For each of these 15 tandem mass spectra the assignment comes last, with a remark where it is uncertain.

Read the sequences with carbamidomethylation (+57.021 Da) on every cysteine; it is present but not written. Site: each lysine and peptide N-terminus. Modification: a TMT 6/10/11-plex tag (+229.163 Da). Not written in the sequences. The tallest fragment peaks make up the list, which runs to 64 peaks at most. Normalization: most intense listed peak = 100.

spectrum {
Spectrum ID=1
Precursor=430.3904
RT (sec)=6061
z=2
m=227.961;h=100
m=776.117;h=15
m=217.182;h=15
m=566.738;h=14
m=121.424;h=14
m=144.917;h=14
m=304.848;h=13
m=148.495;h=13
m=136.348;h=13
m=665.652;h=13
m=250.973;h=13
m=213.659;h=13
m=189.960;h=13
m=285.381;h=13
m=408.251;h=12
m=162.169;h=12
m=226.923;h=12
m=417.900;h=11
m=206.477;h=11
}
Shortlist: no peptide assigned
Precursor neutral mass: 858.766 Da

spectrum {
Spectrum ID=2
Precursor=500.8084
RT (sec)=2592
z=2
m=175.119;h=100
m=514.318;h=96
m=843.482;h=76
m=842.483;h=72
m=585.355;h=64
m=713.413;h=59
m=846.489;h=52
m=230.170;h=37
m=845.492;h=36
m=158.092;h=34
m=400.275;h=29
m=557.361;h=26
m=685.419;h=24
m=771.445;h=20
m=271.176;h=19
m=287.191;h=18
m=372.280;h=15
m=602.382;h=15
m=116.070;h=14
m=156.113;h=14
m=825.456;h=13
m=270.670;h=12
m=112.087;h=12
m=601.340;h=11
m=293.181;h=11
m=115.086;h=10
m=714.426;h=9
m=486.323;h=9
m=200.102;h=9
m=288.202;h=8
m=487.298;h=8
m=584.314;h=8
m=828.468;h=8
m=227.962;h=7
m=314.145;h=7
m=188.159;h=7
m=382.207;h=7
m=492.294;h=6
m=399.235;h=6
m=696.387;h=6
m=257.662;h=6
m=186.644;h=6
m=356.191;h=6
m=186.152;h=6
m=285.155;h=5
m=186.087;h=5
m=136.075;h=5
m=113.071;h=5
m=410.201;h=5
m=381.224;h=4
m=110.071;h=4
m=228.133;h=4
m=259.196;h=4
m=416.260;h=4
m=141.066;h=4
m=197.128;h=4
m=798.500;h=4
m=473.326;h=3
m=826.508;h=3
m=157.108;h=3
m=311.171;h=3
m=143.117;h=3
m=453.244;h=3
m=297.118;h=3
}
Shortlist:
  GLNAQLR (confidence 95%)
Explained intensity: 58% | Protein match: 26S proteasome non-ATPase regulatory subunit 7 (Rpn8, P26270) | Position in protein: 203-209 | Precursor neutral mass: 999.602 Da | Residues the ladder does not order: none
Assignments:
  112.087 imm. R-NH3
  157.108 y_1-H2O
  158.092 y_1-NH3
  175.119 y_1
  186.087 int(NA)
  200.102 int(AQ)
  228.133 int(LN)
  230.170 intact tag
  259.196 a_1
  271.176 y_2-NH3
  287.191 b_1
  288.202 y_2
  314.145 int(NAQ)
  372.280 a_2
  399.235 y_3-NH3
  400.275 b_2
  416.260 y_3
  486.323 a_3
  487.298 y_4
  492.294 precursor-NH3++
  514.318 b_3
  557.361 a_4
  584.314 y_5-NH3
  585.355 b_4
  601.340 y_5
  685.419 a_5
  696.387 b_5-NH3
  713.413 b_5
  714.426 y_6

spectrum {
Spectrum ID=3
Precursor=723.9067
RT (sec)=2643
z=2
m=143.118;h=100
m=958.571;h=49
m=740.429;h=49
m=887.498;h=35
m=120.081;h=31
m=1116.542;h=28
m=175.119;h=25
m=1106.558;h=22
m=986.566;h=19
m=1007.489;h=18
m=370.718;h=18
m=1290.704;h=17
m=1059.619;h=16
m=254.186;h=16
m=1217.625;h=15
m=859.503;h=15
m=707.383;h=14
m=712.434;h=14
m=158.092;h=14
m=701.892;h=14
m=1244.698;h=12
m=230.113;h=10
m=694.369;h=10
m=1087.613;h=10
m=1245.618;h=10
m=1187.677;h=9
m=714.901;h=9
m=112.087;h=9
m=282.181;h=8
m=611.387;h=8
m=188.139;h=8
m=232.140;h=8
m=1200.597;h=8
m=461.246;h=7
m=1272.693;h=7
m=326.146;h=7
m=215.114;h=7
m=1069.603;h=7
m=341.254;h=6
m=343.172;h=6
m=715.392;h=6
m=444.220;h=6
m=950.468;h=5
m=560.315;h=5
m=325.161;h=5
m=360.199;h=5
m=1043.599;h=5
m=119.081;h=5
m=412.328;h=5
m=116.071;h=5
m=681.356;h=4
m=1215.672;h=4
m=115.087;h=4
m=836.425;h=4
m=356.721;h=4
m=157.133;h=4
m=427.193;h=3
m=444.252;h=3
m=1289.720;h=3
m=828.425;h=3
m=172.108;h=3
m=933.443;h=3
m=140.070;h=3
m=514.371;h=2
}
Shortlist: no confident match
Precursor neutral mass: 1445.799 Da

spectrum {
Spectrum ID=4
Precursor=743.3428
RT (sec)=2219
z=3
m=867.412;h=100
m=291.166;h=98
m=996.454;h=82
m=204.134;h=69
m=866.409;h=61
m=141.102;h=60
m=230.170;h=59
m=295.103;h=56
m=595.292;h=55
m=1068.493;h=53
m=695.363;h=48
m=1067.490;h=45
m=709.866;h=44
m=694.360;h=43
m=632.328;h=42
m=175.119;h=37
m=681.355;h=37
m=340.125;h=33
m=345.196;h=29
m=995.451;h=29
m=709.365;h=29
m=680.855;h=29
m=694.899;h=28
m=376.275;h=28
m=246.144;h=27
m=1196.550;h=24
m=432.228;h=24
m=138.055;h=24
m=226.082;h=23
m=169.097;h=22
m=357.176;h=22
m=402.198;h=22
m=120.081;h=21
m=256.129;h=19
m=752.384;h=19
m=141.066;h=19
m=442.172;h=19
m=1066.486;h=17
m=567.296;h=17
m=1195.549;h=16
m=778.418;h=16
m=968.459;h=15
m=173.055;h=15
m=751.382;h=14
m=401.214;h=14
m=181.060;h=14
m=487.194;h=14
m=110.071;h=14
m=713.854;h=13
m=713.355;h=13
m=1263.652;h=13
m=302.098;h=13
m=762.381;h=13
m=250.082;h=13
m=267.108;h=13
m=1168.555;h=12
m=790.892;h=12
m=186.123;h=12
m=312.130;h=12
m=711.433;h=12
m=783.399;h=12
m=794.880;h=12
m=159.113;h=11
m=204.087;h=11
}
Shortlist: none found
Precursor neutral mass: 2227.007 Da

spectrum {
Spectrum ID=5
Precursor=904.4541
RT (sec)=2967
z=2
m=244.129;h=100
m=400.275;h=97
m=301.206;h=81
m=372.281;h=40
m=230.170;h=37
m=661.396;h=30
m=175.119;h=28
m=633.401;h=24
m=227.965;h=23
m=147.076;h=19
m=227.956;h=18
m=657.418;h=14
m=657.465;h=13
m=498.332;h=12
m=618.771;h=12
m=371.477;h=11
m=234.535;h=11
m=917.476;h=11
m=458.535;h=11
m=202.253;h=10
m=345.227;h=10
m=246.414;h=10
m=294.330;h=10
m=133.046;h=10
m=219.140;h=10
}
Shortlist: unidentified
Precursor neutral mass: 1806.894 Da

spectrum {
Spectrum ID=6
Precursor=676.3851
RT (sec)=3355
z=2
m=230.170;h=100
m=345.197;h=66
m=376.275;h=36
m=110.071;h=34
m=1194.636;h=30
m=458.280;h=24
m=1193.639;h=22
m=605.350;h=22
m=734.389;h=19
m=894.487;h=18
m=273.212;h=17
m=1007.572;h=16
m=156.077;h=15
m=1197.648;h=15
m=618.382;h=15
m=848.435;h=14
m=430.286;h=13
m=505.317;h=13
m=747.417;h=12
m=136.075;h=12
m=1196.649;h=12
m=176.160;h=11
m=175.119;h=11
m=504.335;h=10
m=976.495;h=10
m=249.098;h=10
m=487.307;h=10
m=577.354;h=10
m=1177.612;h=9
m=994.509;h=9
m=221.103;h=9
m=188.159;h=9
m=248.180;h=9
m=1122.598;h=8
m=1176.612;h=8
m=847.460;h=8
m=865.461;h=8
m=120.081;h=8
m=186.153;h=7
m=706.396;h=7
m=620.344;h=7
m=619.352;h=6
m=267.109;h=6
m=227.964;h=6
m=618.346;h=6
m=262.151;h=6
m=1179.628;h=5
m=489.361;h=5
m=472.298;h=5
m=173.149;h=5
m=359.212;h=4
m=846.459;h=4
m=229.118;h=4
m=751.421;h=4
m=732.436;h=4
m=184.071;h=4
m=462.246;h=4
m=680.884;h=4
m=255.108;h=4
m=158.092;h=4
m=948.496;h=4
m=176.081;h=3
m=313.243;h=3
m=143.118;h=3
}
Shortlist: unidentified
Precursor neutral mass: 1350.756 Da

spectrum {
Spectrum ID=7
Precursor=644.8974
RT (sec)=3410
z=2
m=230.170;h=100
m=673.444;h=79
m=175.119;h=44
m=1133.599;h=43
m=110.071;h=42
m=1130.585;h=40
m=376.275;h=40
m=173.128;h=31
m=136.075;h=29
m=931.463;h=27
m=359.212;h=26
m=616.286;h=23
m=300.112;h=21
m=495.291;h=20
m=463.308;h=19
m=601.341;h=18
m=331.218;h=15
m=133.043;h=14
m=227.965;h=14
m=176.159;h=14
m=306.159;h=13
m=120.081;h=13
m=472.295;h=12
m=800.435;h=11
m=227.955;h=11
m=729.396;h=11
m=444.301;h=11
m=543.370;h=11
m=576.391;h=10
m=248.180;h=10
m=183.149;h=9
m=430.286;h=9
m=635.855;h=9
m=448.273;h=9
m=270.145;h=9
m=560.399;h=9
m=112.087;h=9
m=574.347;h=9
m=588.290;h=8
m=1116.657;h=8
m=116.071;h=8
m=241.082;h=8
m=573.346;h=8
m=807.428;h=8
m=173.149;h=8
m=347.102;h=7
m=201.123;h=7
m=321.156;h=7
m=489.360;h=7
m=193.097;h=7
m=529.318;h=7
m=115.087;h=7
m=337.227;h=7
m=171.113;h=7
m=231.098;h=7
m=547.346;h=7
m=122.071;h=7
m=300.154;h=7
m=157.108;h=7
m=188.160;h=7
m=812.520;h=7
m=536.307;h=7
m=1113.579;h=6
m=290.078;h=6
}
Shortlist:
  ELEQAIK (confidence 45%)
  ELEQALK (confidence 30%)
Precursor neutral mass: 1287.780 Da
Assignments (top candidate):
  230.170 intact tag
  331.218 a_1
  359.212 b_1
  376.275 y_1
  444.301 a_2
  472.295 b_2
  489.360 y_2
  543.370 y_3-NH3
  560.399 y_3
  573.346 a_3
  601.341 b_3
  729.396 b_4
  800.435 b_5

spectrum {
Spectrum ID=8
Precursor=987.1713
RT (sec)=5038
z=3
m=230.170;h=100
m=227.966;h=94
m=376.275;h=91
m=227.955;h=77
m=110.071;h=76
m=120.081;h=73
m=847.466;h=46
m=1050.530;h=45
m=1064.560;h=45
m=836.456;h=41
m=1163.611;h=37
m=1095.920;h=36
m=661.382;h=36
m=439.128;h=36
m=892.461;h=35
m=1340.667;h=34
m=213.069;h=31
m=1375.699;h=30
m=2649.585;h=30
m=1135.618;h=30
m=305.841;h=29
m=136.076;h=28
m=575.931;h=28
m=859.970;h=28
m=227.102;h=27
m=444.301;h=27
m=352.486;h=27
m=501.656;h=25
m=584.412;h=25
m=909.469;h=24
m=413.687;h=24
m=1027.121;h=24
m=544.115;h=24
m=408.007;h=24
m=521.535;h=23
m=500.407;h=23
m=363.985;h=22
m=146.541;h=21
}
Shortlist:
  EISEGFTGIPDHLDAAMVWGGNGK (confidence 90%)
Explained intensity: 42% | Precursor neutral mass: 2958.492 Da | Residues the ladder does not order: E1-F6, T7-G8, P10-D11, H12-V18, G20-G23
Assignments:
  110.071 imm. H
  120.081 imm. F
  230.170 intact tag
  376.275 y_1
  444.301 a_2
  661.382 y_5
  847.466 y_6
  892.461 b_6
  1050.530 b_8
  1135.618 a_9
  1163.611 b_9
  1375.699 b_11

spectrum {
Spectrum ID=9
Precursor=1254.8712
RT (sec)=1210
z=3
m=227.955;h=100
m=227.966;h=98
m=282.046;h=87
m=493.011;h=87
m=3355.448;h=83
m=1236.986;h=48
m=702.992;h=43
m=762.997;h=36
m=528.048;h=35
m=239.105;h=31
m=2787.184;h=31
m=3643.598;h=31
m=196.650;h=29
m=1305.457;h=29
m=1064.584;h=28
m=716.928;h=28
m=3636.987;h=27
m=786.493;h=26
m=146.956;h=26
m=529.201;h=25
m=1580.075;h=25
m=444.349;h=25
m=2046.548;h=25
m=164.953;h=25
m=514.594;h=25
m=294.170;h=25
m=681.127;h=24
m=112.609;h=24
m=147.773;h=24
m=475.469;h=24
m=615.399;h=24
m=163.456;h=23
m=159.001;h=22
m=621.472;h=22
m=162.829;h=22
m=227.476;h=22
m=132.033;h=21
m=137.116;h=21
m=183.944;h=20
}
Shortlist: no confident match
Precursor neutral mass: 3761.592 Da

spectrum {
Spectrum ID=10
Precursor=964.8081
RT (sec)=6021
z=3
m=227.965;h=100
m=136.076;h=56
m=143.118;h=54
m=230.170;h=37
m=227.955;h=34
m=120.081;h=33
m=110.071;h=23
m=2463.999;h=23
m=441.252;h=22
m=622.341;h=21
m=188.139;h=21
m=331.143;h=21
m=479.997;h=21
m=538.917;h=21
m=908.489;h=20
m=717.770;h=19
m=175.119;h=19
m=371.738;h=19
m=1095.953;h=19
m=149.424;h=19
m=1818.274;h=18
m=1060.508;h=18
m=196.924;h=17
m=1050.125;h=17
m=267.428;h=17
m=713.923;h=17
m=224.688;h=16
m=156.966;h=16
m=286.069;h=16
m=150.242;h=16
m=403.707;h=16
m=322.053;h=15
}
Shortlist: none found
Precursor neutral mass: 2891.402 Da

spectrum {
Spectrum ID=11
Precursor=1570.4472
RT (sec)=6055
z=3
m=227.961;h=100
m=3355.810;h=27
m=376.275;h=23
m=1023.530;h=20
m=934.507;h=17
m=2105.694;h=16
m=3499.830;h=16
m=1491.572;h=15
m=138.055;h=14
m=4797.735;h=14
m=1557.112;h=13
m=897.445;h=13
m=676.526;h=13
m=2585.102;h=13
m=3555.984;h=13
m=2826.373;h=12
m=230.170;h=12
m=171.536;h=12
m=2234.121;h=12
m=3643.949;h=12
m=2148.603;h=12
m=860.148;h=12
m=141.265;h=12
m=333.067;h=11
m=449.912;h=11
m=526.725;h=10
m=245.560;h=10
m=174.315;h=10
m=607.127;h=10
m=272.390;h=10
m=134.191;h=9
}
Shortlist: none found
Precursor neutral mass: 4708.320 Da

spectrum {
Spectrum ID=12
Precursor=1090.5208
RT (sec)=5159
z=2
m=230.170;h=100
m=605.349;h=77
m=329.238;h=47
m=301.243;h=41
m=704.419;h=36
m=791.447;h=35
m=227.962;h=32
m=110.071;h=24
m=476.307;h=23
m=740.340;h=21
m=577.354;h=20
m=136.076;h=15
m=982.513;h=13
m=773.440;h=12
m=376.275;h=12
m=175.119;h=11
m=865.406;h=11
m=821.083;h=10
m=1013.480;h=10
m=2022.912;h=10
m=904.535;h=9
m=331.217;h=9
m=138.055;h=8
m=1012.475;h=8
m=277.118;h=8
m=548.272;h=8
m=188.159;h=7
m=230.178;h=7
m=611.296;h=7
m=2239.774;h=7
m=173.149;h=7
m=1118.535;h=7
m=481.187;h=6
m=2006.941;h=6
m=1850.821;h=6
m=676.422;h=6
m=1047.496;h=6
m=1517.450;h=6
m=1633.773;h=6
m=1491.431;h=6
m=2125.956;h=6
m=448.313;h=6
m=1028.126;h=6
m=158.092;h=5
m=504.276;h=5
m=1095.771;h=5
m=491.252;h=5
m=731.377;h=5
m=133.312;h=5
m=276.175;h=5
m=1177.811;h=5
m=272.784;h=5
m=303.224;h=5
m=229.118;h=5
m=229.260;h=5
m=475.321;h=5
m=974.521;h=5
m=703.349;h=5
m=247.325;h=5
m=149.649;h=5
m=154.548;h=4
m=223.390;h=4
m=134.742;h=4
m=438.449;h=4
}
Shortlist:
  TCGPGYFLSIDELCYR (confidence 90%)
Explained intensity: 27% | Protein match: LD45181p (anon-WO0140519.208, Q9VFD1) | Position in protein: 68-83 | Precursor neutral mass: 2179.027 Da | Residues the ladder does not order: P4-Y6, L8-D11, L13-Y15
Assignments:
  136.076 imm. Y
  158.092 y_1-NH3
  175.119 y_1
  230.170 intact tag
  303.224 a_1
  331.217 b_1
  481.187 y_3-NH3
  491.252 b_2
  548.272 b_3
  611.296 y_4
  740.340 y_5
  865.406 b_6
  1012.475 b_7
  1013.480 b_7 13C

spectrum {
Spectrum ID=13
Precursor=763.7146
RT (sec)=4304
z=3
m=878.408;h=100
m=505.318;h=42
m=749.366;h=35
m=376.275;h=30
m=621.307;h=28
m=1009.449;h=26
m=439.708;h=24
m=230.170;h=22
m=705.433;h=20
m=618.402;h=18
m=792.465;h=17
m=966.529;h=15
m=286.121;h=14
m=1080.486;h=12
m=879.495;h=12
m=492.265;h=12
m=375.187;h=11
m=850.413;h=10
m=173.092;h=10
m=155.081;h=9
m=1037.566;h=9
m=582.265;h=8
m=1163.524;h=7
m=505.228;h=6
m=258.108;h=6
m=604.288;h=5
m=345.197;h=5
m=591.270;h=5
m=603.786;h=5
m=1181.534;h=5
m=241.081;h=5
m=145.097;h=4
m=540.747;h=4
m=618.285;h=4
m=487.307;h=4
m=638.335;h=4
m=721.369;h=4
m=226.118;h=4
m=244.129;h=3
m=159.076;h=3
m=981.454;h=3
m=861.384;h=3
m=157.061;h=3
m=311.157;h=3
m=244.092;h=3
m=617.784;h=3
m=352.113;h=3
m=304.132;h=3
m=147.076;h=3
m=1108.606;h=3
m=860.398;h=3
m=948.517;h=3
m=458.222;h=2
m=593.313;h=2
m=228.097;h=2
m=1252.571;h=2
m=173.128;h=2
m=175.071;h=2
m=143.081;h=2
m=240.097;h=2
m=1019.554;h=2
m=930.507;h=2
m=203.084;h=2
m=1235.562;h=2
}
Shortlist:
  SQTTFGRTTMTTSQELDR (confidence 30%)
Precursor neutral mass: 2288.122 Da
Assignments:
  230.170 intact tag
  540.747 y_9++
  582.265 y_10-H2O++
  591.270 y_10++
  1080.486 y_9
  1163.524 y_10-H2O
  1181.534 y_10

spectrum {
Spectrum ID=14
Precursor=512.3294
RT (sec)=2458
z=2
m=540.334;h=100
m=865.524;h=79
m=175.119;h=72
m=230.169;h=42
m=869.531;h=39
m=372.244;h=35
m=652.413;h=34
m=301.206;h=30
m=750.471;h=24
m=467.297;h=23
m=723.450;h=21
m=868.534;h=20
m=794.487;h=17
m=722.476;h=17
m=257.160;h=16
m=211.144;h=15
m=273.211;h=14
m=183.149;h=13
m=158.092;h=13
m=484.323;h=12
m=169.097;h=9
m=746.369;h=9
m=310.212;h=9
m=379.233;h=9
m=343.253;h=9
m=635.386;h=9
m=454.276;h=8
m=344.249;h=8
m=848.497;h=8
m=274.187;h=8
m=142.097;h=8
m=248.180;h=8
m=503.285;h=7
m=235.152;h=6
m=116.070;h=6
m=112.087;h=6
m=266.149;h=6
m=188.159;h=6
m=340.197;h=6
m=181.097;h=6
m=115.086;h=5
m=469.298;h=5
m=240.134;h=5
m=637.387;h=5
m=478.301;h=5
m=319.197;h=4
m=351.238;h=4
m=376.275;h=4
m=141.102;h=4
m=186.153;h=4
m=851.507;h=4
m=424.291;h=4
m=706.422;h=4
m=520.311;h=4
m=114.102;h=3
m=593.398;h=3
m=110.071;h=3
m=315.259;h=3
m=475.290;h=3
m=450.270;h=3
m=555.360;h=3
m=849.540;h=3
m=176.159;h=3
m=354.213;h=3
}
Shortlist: no reliable match
Precursor neutral mass: 1022.644 Da

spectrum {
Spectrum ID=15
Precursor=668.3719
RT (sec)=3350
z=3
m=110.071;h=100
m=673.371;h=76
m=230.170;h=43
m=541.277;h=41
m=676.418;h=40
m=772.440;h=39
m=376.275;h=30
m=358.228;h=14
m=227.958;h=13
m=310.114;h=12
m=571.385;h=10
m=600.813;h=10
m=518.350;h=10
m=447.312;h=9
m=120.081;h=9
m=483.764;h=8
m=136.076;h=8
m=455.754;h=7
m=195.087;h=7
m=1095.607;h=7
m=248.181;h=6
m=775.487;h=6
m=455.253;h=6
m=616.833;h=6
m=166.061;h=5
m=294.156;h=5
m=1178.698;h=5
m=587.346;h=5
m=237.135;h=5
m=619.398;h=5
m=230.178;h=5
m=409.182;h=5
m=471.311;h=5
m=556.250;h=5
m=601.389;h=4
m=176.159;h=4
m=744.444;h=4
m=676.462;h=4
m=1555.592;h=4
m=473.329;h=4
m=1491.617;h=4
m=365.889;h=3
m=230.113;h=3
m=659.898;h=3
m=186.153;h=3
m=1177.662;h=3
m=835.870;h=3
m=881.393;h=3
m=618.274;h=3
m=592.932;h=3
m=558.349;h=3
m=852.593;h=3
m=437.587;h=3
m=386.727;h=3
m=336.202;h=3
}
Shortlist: no confident match
Precursor neutral mass: 2002.094 Da

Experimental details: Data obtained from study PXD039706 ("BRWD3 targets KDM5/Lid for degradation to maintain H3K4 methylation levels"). The biological material was derived from Drosophila melanogaster. 18-24 h embryos lysed in NP40 buffer; anti-HA magnetic bead IP; methanol/chloroform precipitation, trypsin digestion, TMT10plex labelling, pooled; MudPIT (C18/SCX) nanoLC-MS/MS with data-dependent HCD on Orbitrap. Sample conditions: material: embryos; time: 18-24 h after egg laying; extract: anti-HA immunoprecipitation; mixed conditions: BRWD3-HA IP and Oregon-R control IP, 3 replicates each. Protein cleavage by trypsin. Acquired on Orbitrap Fusion with HCD.